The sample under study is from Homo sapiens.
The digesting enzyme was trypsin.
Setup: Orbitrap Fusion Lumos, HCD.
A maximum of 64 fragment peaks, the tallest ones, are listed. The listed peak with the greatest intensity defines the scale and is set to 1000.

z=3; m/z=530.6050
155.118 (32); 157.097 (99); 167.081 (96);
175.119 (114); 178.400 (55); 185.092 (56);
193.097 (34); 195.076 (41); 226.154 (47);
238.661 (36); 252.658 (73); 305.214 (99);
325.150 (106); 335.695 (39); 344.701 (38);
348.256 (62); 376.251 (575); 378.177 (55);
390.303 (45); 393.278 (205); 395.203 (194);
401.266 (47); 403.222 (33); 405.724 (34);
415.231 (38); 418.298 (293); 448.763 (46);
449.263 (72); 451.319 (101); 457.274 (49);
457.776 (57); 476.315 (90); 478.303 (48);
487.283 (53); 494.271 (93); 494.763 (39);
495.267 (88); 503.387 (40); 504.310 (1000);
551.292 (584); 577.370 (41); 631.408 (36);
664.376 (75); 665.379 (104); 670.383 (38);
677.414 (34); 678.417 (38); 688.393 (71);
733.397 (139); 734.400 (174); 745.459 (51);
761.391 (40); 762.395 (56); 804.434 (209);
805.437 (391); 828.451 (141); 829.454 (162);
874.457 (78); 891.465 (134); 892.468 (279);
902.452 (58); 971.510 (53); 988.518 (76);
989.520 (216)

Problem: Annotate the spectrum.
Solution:
mz,ion
157.097,internal-GV
167.081,internal-PS-H2O
175.119,y1
185.092,internal-PS
305.214,intact tag
348.256,a1
376.251,b1
378.177,y3-NH3
395.203,y3
476.315,a2
487.283,b2-NH3
494.271,y4
494.763,y10-H3PO4^2+
504.310,b2
551.292,y5
664.376,y6
670.383,b4-H2O
688.393,b4
733.397,y7-H3PO4
804.434,y8-H3PO4
828.451,b6-H3PO4
891.465,y9-H3PO4
988.518,y10-H3PO4

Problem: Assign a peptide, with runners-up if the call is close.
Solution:
1) (tmtpro)-AQPSAS(ph)LGVGYR (confidence 99%)

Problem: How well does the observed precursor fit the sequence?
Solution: That is an error of -0.2 ppm, since the calculated m/z is 530.6051.